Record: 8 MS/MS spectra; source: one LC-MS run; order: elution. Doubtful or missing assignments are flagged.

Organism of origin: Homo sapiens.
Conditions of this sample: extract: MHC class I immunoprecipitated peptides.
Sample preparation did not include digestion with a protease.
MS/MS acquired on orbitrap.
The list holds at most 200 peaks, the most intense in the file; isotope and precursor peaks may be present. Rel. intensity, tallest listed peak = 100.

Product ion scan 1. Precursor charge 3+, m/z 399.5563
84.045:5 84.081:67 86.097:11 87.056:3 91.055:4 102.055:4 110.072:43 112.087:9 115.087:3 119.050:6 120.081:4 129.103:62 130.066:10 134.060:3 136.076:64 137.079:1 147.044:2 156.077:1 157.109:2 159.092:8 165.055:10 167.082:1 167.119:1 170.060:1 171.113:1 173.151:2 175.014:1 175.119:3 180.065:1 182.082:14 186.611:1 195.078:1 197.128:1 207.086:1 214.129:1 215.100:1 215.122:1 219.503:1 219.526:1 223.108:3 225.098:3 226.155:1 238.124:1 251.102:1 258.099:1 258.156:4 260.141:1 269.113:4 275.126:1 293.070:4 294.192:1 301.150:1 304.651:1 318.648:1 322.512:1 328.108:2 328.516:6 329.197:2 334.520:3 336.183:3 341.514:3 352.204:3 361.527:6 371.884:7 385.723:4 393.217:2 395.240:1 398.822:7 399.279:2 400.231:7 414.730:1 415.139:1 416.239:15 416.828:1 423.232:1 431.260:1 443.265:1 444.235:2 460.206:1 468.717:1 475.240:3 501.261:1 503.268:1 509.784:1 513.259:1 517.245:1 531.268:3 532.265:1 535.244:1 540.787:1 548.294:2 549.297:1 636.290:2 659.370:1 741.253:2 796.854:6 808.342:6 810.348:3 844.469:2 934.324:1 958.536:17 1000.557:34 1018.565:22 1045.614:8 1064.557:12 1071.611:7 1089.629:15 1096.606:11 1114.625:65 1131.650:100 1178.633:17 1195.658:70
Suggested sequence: unassigned

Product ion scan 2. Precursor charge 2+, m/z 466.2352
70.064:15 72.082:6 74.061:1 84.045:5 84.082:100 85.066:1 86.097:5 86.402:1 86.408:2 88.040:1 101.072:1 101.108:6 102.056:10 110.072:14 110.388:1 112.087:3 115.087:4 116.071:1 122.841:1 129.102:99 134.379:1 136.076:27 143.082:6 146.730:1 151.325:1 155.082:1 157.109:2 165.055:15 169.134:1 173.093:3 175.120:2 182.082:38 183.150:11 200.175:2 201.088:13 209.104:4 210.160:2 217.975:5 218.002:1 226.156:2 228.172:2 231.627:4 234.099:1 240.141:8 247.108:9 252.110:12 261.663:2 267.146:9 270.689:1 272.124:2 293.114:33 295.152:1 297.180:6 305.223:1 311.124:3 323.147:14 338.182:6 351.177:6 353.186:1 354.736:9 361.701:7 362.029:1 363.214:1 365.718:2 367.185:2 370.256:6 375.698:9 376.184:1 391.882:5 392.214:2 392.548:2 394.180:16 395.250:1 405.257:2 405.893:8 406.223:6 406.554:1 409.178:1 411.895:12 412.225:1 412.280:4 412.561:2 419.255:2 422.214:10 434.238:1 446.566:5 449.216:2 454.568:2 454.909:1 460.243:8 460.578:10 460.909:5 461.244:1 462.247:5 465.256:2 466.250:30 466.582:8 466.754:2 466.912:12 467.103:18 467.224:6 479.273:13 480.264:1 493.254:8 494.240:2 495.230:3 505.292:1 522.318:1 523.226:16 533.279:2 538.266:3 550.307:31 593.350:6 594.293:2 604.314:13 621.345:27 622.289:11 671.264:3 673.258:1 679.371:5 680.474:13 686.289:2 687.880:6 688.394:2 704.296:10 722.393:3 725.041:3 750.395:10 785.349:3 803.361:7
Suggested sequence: KVGGHAAEY (confidence 95%)
Assignments: 182.082 [y1] | 311.124 [y2] | 704.296 [y7] | 803.361 [y8] | 228.172 [b2] | 479.273 [b5] | 240.141 [b5^2] | 550.307 [b6] | 621.345 [b7] | 750.395 [b8] | 375.698 [b8^2] | 293.114 [y2-H2O] | 686.289 [y7-H2O] | 785.349 [y8-H2O] | 210.160 [b2-H2O] | 462.247 [b5-NH3] | 231.627 [b5-NH3^2] | 533.279 [b6-NH3] | 267.146 [b6-NH3^2] | 604.314 [b7-NH3] | 367.185 [b8-NH3^2] | 101.108 [a1] | 200.175 [a2] | 522.318 [a6] | 593.350 [a7] | 722.393 [a8] | 252.110 [internal GGH] | 272.124 [internal AAE] | 323.147 [internal GGHA] | 351.177 [internal VGGH] | 72.082 [imm(V)] | 84.045 [imm(E-H2O)] | 84.082 [imm(K-NH3)] | 102.056 [imm(E)] | 110.072 [imm(H)] | 136.076 [imm(Y)]

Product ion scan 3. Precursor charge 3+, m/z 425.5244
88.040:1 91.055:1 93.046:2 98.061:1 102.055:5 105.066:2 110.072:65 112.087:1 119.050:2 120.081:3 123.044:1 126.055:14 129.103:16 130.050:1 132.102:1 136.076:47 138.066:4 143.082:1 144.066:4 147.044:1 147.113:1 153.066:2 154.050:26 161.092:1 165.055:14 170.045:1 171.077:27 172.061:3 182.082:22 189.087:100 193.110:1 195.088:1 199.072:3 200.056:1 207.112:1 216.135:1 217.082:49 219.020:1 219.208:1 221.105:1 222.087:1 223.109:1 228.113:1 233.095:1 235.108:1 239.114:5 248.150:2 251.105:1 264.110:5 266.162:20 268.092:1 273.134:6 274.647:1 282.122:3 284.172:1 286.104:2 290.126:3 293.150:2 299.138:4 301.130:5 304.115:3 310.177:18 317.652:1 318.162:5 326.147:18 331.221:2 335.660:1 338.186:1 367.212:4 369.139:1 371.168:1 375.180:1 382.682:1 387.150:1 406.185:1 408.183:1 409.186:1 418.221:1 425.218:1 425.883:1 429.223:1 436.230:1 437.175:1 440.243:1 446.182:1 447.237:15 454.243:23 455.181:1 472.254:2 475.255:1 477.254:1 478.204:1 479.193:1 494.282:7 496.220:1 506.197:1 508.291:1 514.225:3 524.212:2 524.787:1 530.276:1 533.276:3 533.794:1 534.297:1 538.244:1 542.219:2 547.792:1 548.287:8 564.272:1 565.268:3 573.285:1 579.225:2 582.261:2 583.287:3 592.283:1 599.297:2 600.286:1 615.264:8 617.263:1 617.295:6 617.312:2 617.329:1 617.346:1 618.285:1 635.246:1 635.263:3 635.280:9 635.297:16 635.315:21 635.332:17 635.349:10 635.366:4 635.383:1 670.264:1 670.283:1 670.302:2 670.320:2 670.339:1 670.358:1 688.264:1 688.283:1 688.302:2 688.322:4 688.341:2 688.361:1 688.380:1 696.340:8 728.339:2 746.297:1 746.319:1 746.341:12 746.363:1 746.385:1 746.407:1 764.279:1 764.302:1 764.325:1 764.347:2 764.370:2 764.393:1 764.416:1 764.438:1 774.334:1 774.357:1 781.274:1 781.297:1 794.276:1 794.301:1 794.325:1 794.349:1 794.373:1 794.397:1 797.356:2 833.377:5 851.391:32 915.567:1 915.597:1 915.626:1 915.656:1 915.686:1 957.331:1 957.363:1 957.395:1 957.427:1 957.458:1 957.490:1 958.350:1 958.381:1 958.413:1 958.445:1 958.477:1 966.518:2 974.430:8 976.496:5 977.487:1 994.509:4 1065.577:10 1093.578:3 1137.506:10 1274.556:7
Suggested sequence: HYYDSDRRY (confidence 65%); another sequence or form (confidence 35%)
Assignments: 182.082 [y1] | 338.186 [y2] | 494.282 [y3] | 696.340 [y5] | 406.185 [y6^2] | 974.430 [y7] | 1137.506 [y8] | 301.130 [b2] | 579.225 [b4] | 781.274 [b6] | 477.254 [y3-NH3] | 592.283 [y4-NH3] | 794.349 [y6-NH3] | 957.395 [y7-NH3] | 446.182 [b3-H2O] | 538.244 [b8-H2O^2] | 273.134 [a2] | 1274.556 [precursor] | 88.040 [imm(D)] | 110.072 [imm(H)] | 112.087 [imm(R-NH3)] | 136.076 [imm(Y)]

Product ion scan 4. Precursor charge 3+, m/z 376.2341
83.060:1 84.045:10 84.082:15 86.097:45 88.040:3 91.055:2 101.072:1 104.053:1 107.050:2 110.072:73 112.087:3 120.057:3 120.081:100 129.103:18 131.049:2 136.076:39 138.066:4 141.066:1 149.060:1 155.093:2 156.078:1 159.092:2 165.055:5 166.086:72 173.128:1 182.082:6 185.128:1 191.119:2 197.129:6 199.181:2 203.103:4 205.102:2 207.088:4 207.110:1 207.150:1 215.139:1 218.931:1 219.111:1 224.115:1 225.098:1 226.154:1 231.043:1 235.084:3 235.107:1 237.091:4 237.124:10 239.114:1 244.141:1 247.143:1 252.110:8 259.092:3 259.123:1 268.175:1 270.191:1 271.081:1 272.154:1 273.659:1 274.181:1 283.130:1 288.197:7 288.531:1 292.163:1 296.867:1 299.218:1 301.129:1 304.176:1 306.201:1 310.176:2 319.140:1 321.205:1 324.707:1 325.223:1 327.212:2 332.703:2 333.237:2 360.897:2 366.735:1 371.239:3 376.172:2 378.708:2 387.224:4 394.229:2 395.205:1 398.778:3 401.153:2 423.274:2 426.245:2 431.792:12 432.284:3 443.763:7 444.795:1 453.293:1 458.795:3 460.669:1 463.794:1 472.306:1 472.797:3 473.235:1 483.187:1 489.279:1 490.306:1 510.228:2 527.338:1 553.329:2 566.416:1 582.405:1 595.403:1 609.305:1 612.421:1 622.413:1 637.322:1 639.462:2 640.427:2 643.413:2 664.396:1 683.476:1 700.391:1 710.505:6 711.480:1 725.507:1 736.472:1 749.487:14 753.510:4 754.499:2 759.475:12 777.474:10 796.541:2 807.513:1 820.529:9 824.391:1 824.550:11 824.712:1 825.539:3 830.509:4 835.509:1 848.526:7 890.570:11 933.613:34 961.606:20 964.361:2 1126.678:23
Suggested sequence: HNKRKIIAF (confidence 90%)
Assignments: 166.086 [y1] | 237.124 [y2] | 252.110 [b2] | 664.396 [b5] | 332.703 [b5^2] | 890.570 [b7] | 961.606 [b8] | 219.111 [y2-H2O] | 235.084 [b2-NH3] | 759.475 [b6-H2O] | 472.306 [b8-H2O^2] | 472.797 [b8-NH3^2] | 224.115 [a2] | 933.613 [a8] | 1126.678 [precursor] | 185.128 [internal IA] | 527.338 [internal NKRK] | 84.082 [imm(K-NH3)] | 86.097 [imm(L/I)] | 110.072 [imm(H)] | 112.087 [imm(R-NH3)] | 120.081 [imm(F)]

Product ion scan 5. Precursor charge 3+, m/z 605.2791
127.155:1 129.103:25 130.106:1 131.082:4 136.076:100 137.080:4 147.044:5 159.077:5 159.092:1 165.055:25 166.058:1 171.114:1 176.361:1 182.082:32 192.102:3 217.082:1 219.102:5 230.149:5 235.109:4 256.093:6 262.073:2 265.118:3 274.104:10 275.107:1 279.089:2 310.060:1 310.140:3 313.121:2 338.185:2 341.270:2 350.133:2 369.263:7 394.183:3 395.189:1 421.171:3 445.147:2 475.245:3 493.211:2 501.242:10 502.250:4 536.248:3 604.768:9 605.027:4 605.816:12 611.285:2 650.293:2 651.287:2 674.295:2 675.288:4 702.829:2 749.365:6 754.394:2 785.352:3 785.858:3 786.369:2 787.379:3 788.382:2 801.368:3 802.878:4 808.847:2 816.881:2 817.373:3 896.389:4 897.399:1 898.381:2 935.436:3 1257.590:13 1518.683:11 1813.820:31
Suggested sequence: YTDRLYSRSDFNNY (confidence 90%)
Assignments: 182.082 [y1] | 265.118 [b2] | 536.248 [b4] | 1257.590 [b10] | 702.829 [b11^2] | 1518.683 [b12] | 816.881 [b13^2] | 898.381 [y7-NH3] | 493.211 [y8-NH3^2] | 817.373 [y13-NH3^2] | 1813.820 [precursor] | 217.082 [internal TD] | 136.076 [imm(Y)] | 137.080 [imm(Y) isotope]

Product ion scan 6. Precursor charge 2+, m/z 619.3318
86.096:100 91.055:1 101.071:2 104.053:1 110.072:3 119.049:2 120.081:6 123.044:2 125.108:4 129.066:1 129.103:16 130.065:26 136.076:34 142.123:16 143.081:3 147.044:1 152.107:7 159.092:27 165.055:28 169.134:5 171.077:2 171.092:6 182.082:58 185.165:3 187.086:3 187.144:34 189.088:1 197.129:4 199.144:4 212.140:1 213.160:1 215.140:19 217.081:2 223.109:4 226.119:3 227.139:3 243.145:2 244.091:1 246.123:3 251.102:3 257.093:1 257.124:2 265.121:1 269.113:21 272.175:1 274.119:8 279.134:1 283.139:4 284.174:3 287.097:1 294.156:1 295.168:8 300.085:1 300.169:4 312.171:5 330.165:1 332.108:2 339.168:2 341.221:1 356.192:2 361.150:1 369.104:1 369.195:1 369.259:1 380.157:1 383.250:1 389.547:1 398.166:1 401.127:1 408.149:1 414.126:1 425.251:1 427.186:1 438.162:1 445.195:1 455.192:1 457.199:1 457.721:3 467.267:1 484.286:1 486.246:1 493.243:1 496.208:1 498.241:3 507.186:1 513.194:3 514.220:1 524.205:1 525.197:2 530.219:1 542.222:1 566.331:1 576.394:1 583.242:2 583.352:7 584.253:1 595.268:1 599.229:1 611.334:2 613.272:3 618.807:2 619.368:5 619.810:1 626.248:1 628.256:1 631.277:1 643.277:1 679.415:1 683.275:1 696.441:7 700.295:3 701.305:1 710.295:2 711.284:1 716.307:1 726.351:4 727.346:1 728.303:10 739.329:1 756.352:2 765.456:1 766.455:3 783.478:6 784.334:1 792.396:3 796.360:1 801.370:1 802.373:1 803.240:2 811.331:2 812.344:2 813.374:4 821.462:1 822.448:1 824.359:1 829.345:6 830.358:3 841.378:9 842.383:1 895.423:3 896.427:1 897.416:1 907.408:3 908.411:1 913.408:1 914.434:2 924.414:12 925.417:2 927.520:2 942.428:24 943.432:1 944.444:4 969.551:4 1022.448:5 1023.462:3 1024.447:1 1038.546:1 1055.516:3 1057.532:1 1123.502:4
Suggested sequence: KVQQVLSWSY (confidence 85%); another sequence or form (confidence 15%)
Assignments: 182.082 [y1] | 269.113 [y2] | 455.192 [y3] | 542.222 [y4] | 484.286 [b4] | 583.352 [b5] | 696.441 [b6] | 783.478 [b7] | 969.551 [b8] | 251.102 [y2-H2O] | 467.267 [b4-NH3] | 566.331 [b5-NH3] | 679.415 [b6-NH3] | 765.456 [b7-H2O] | 185.165 [internal VL-CO] | 213.160 [internal VL] | 246.123 [internal SW-CO] | 257.124 [internal QQ] | 274.119 [internal SW] | 341.221 [internal QVL] | 356.192 [internal VQQ] | 361.150 [internal SWS] | 86.096 [imm(L/I)] | 101.071 [imm(Q)] | 136.076 [imm(Y)] | 159.092 [imm(W)]

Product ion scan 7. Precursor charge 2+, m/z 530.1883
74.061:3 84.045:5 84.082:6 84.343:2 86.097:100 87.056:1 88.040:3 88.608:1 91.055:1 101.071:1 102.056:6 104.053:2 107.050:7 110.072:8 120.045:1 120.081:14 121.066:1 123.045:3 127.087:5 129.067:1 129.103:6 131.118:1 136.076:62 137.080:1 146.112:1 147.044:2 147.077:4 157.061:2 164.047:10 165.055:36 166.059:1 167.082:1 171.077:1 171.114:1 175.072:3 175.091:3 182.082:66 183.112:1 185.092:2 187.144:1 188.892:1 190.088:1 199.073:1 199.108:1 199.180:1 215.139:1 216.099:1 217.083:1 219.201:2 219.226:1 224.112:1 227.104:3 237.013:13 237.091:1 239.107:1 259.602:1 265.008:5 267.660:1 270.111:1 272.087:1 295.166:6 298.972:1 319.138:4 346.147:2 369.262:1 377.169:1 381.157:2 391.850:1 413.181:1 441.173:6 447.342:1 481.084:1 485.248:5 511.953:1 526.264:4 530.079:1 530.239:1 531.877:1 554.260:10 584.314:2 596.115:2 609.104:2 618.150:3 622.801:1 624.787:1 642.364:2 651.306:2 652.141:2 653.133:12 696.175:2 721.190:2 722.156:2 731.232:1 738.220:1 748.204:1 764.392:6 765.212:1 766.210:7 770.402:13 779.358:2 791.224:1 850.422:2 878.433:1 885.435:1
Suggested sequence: not identified

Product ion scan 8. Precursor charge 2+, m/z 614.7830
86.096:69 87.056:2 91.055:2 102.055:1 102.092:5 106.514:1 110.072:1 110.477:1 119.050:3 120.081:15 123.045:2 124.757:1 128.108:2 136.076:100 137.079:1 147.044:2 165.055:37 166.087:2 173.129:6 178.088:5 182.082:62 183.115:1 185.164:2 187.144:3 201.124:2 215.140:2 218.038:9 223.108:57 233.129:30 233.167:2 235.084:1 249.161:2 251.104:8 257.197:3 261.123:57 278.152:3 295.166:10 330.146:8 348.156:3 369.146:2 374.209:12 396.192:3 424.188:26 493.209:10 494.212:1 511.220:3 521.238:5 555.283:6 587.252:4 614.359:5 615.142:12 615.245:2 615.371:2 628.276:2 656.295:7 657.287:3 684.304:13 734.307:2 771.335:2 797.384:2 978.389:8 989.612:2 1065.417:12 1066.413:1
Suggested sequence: SYPYYPYLY (confidence 98%)
Assignments: 182.082 [y1] | 295.166 [y2] | 555.283 [y4] | 251.104 [b2] | 348.156 [b3] | 511.220 [b4] | 771.335 [b6] | 330.146 [b3-H2O] | 493.209 [b4-H2O] | 223.108 [a2] | 233.129 [internal YP-CO] | 261.123 [internal YP] | 374.209 [internal PYL] | 424.188 [internal YPY] | 521.238 [internal PYYP] | 587.252 [internal YPYY] | 684.304 [internal PYYPY] | 797.384 [internal PYYPYL] | 86.096 [imm(L/I)] | 136.076 [imm(Y)] | 137.079 [imm(Y) isotope] | 494.212 [b4-H2O isotope]